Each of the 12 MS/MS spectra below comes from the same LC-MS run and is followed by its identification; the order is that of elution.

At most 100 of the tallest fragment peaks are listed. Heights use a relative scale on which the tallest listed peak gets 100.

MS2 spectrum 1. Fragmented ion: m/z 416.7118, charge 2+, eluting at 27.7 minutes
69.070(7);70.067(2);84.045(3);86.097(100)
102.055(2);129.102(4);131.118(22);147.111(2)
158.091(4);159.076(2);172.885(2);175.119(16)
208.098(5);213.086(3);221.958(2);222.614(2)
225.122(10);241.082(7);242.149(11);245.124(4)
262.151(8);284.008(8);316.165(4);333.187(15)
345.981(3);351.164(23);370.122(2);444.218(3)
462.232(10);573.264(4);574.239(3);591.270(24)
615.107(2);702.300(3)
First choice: IQEEASR - confident
Formula: C33H57N11O14 | Calculated monoisotopic mass: 831.4086 Da | Intensity explained: 77% | Taxon: Streptococcus pneumoniae
Ions assigned: Imm-E-18 (84.05) | Imm-L/I (86.10) | Imm-E (102.06) | y1-17 (158.09) | int(AS) (159.08) | y1 (175.12) | y4-18^2 (222.61) | b2-17 (225.12) | b2 (242.15) | y2-17 (245.12) | y2 (262.15) | y3-17 (316.17) | y3 (333.19) | y6-18^2 (351.16) | y4-18 (444.22) | y4 (462.23) | y5-18 (573.26) | y5-17 (574.24) | y5 (591.27) | y6-17 (702.30)

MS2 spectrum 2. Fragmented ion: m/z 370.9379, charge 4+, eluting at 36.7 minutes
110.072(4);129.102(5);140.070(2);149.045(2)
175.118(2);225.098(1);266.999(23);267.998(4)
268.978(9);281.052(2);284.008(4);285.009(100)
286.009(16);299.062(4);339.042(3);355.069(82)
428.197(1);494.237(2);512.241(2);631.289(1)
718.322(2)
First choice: ETVKPAHSHGFDR - probable
Formula: C64H97N21O20 | Calculated monoisotopic mass: 1479.7219 Da | Intensity explained: 5% | Taxon: Streptococcus pneumoniae
Ions assigned: Imm-H (110.07) | y1 (175.12) | y7^2 (428.20) | y4 (494.24) | y9^2 (512.24) | y5 (631.29) | y6 (718.32)

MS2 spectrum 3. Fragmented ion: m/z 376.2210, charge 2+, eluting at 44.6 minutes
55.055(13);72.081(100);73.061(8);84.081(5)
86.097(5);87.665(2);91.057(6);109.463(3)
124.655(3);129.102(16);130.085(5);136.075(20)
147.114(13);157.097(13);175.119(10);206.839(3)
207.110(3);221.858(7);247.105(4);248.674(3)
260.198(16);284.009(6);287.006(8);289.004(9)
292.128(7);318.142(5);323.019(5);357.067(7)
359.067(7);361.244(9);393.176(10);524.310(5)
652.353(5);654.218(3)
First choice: VGAYTLK - confident
Formula: C35H58N8O10 | Calculated monoisotopic mass: 750.4276 Da | Intensity explained: 63% | Taxon: Streptococcus pneumoniae
Ions assigned: Imm-V (72.08) | Imm-K-17 (84.08) | Imm-L/I (86.10) | a2 (129.10) | y1-17 (130.09) | Imm-Y (136.08) | y1 (147.11) | b2 (157.10) | y2 (260.20) | y3 (361.24) | int(GAYT) (393.18) | y4 (524.31)

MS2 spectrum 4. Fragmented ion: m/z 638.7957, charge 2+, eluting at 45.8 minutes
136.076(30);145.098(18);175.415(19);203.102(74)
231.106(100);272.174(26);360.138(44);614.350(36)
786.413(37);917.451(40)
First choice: TEEMGDTIQPR - probable
Formula: C51H85N15O21S | Calculated monoisotopic mass: 1275.5765 Da | Intensity explained: 61% | Taxon: Streptococcus pneumoniae
Ions assigned: a2 (203.10) | y2 (272.17) | b3 (360.14) | y5 (614.35) | y7 (786.41) | y8 (917.45)

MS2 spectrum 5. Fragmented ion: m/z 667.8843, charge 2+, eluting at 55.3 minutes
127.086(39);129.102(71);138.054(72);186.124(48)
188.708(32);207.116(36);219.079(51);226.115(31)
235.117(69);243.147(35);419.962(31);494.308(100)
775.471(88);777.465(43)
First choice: AM[+15.9949]VNKPALPHLK - probable
Formula: C60H103N17O15S | Calculated monoisotopic mass: 1333.7540 Da | Intensity explained: 47% | Taxon: Streptococcus pneumoniae
Ions assigned: y1-18 (129.10) | b2 (219.08) | y4 (494.31) | y7 (775.47) | b8-64 (777.47)

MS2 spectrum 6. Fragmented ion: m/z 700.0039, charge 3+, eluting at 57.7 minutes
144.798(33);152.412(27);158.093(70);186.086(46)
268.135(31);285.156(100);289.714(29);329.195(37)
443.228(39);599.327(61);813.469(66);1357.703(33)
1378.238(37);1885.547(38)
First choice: NAVVGANEDDYHLTGVNPGR - probable
Formula: C88H136N28O32 | Calculated monoisotopic mass: 2096.9875 Da | Intensity explained: 65% | Taxon: Streptococcus pneumoniae
Ions assigned: a2 (158.09) | b2 (186.09) | b3 (285.16) | y3 (329.20) | y4 (443.23) | y6 (599.33) | y8 (813.47)

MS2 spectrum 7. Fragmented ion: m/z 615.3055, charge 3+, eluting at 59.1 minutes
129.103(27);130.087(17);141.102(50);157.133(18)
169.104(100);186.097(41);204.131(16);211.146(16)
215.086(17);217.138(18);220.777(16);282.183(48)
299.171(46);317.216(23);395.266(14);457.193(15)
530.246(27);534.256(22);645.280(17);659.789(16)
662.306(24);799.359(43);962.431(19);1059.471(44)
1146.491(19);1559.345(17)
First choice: IPAIMTASPYHQGTNDK - confident
Formula: C80H126N22O26S | Calculated monoisotopic mass: 1842.8934 Da | Intensity explained: 44% | Taxon: Streptococcus pneumoniae
Ions assigned: y1-18 (129.10) | y1-17 (130.09) | b2 (211.15) | b3 (282.18) | b4 (395.27) | y9^2 (530.25) | y5 (534.26) | y6-17 (645.28) | y6 (662.31) | y7 (799.36) | y8 (962.43) | y9 (1059.47)

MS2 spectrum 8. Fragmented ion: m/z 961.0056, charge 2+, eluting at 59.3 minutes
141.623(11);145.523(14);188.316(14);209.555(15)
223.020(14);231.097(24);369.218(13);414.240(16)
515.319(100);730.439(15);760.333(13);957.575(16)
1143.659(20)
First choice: TENTGQFSVNISKPGITK - probable
Formula: C83H137N23O29 | Calculated monoisotopic mass: 1919.9953 Da | Intensity explained: 66% | Taxon: Streptococcus pneumoniae
Ions assigned: b2 (231.10) | y5 (515.32) | y7 (730.44) | b7-18 (760.33) | y9 (957.58) | y11 (1143.66)

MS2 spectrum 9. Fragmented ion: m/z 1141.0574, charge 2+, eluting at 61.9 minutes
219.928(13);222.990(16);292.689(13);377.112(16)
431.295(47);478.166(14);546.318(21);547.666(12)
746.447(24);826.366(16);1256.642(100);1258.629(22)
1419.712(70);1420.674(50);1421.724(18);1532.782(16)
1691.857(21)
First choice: ITDNM[+15.9949]TGIYPSYYTVDGVKK - probable
Formula: C102H157N23O34S | Calculated monoisotopic mass: 2280.0984 Da | Intensity explained: 60% | Taxon: Streptococcus pneumoniae
Ions assigned: int(DNM[+15.9949]) (377.11) | y4 (431.30) | y5 (546.32) | y7 (746.45) | y11 (1256.64) | y12 (1419.71) | y13 (1532.78)

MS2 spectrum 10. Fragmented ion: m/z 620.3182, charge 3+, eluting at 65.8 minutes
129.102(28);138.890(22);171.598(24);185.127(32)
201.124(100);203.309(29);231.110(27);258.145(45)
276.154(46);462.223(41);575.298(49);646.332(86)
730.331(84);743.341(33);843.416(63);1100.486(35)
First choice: DLSREELQEIALADEK - probable
Formula: C78H131N21O31 | Calculated monoisotopic mass: 1857.9320 Da | Intensity explained: 77% | Taxon: Streptococcus pneumoniae
Ions assigned: y1-18 (129.10) | int(IA) (185.13) | a2 (201.12) | y2-18 (258.15) | y2 (276.15) | y4 (462.22) | y5 (575.30) | y6 (646.33) | b6 (730.33) | b7 (843.42)

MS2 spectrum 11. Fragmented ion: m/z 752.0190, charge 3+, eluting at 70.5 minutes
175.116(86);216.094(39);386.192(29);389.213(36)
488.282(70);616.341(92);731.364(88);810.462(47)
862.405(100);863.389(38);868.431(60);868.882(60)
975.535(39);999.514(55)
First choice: SDTNTPNRYETIMDQVVDR - probable
Formula: C92H148N28O36S | Calculated monoisotopic mass: 2253.0332 Da | Intensity explained: 63% | Taxon: Streptococcus pneumoniae
Ions assigned: y1 (175.12) | y3 (389.21) | y4 (488.28) | y5 (616.34) | y6 (731.36) | y7 (862.41) | y14^2 (868.43)

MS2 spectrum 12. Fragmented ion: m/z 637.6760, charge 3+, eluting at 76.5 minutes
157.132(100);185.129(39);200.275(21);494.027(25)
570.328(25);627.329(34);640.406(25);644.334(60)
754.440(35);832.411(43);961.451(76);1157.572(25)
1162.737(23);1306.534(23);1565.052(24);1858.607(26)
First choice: AILDKVNPVESTPWWR - probable
Formula: C89H135N23O24 | Calculated monoisotopic mass: 1910.0050 Da | Intensity explained: 67% | Taxon: Streptococcus pneumoniae
Ions assigned: a2 (157.13) | b2 (185.13) | b6 (640.41) | y4 (644.33) | b7 (754.44) | y6 (832.41) | y7 (961.45) | y9 (1157.57)

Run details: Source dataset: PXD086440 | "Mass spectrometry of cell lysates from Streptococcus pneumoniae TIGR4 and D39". The study's record names Streptococcus pneumoniae TIGR4 and Streptococcus pneumoniae D39. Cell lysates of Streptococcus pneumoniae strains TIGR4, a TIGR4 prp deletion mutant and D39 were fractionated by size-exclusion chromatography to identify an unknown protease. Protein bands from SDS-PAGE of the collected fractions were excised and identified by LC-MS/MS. For digestion, trypsin was used. Instrument of acquisition: Q Exactive HF.